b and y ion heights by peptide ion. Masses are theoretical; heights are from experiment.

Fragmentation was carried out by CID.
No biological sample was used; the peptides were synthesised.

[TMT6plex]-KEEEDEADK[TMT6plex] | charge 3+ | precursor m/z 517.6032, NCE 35
281.674 [1](y3++) 346.195 [4](y4++) 373.200 [3](b4++)
376.276 [27](y1) 403.708 [9](y5++) 430.714 [8](b5++)
468.230 [3](y6++) 487.308 [6](b2) 491.303 [75](y2)
495.235 [100](b6++) 530.753 [70](b7++) 532.751 [3](y7++)
562.340 [37](y3) 588.267 [44](b8++) 616.350 [4](b3)
691.382 [3](y4) 745.393 [6](b4) 806.409 [1](y5)
860.420 [3](b5)

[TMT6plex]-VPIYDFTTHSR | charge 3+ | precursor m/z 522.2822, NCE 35
175.119 [14](y1) 200.109 [5](y3++) 250.632 [8](y4++)
262.151 [14](y2) 301.156 [16](y5++) 329.239 [24](b1)
374.690 [64](y6++) 399.210 [28](y3) 426.291 [7](b2)
432.204 [23](y7++) 500.258 [100](y4) 513.736 [87](y8++)
539.375 [89](b3) 570.278 [5](y9++) 601.305 [66](y5)
618.804 [6](y10++) 652.348 [18](b9++) 695.864 [37](b10++)
702.439 [26](b4) 748.374 [18](y6) 817.466 [69](b5)
863.401 [26](y7) 964.534 [7](b6) 1026.464 [4](y8)
1065.582 [2](b7) 1166.630 [2](b8)

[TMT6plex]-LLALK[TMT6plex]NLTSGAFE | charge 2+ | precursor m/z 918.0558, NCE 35
295.129 [1](y2) 343.254 [9](b1) 456.338 [10](b2)
527.375 [11](b3) 556.384 [13](b6++) 611.267 [2](y6)
612.926 [7](b7++) 640.460 [6](b4) 654.872 [4](y10++)
690.390 [2](y11++) 724.351 [2](y7) 735.476 [38](b10++)
770.995 [100](b11++) 838.394 [3](y8) 997.717 [6](b5)
1111.760 [2](b6) 1195.652 [4](y9) 1224.844 [6](b7)
1308.736 [3](y10) 1325.892 [3](b8) 1379.773 [2](y11)
1492.857 [2](y12)

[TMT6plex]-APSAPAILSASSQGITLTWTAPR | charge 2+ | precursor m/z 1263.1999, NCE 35
444.257 [8](y4) 485.292 [24](b3) 556.329 [50](b4)
622.343 [5](y11++) 630.336 [18](y5) 653.382 [8](b5)
709.375 [8](y13++) 724.419 [34](b6) 731.383 [34](y6)
788.410 [3](y15++) 837.503 [55](b7) 844.468 [26](y7)
901.494 [13](y17++) 937.013 [5](y18++) 945.515 [76](y8)
950.587 [53](b8) 985.539 [21](y19++) 1021.057 [11](y20++)
1037.619 [29](b9) 1058.599 [61](y9) 1064.573 [16](y21++)
1108.656 [26](b10) 1113.100 [24](y22++) 1115.621 [53](y10)
1195.688 [29](b11) 1243.679 [24](y11) 1282.720 [13](b12)
1330.711 [39](y12) 1410.779 [24](b13) 1417.743 [55](y13)
1467.800 [16](b14) 1488.781 [39](y14) 1575.812 [100](y15)
1580.885 [18](b15) 1681.932 [21](b16) 1688.897 [76](y16)
1795.016 [8](b17) 1801.981 [18](y17) 1873.018 [8](y18)
1896.064 [8](b18) 1970.071 [97](y19)

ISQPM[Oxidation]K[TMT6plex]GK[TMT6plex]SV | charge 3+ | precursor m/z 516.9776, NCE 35
205.118 [1](y2) 329.182 [3](b3) 465.768 [4](b6++)
488.831 [8](y5++) 494.278 [6](b7++) 562.376 [3](y3)
573.270 [1](b5) 610.875 [100](y7++) 619.398 [4](y4)
672.907 [2](b8++) 674.905 [4](y8++) 718.421 [3](y9++)

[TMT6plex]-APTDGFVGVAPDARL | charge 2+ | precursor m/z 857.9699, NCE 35
301.207 [14](b1) 359.240 [36](y3) 499.308 [3](b3)
571.320 [4](y5) 614.335 [100](b4) 642.357 [6](y6)
671.356 [1](b5) 707.870 [6](y14++) 741.425 [2](y7)
792.423 [13](b14++) 798.447 [7](y8) 818.425 [4](b6)
897.515 [2](y9) 917.493 [5](b7) 974.514 [2](b8)
1044.584 [2](y10) 1073.583 [7](b9) 1101.605 [83](y11)
1144.620 [11](b10) 1216.632 [5](y12) 1356.700 [31](b12)
1414.733 [17](y14)

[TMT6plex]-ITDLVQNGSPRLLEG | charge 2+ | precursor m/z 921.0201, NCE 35
343.254 [6](b1) 444.302 [4](b2) 559.329 [44](b3)
672.413 [19](b4) 684.404 [10](y6) 699.373 [2](y13++)
705.899 [3](b11++) 749.897 [2](y14++) 762.441 [5](b12++)
771.481 [26](b5) 818.983 [4](b13++) 828.457 [100](y8)
883.504 [23](b14++) 899.540 [19](b6) 942.500 [3](y9)
1013.583 [6](b7) 1070.604 [4](b8) 1157.636 [3](b9)
1169.627 [3](y11) 1282.711 [10](y12) 1397.738 [2](y13)
1410.790 [6](b11) 1498.786 [5](y14)